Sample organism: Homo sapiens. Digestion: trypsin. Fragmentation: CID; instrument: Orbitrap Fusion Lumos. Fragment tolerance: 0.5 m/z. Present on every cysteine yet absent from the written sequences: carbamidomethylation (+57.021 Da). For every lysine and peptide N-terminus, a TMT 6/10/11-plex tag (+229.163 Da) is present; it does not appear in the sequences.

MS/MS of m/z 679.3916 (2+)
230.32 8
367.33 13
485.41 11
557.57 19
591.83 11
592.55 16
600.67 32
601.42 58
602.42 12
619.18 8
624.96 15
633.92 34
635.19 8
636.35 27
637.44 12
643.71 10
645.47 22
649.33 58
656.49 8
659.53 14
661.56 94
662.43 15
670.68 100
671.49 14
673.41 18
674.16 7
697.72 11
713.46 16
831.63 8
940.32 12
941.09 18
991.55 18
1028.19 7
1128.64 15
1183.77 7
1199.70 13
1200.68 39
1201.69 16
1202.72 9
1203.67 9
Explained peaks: 645.47 = y3, 831.63 = y5, 991.55 = y6, 367.33 = b1, 713.46 = b4, 1183.77 = b6, 592.55 = b6^2+, 670.68 = prec-H2O^2+
Rank 1: HCGELKR 90%
Modifications: only the fixed ones; Formula: C52[13C]8H102N16[15N]2O15S; Calculated monoisotopic mass: 1356.7702 Da; Mass error: -1.1 ppm; Intensity explained: 24%; Backbone bonds with an ion: 4 of 6; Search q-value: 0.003; Protein match: Tumor protein D54 (TPD52L2, O43399); Location: 73-79; Protein's organism: Homo sapiens; Neutral mass: 1356.769 Da; Residues the ladder does not order: G3-E4, L5-K6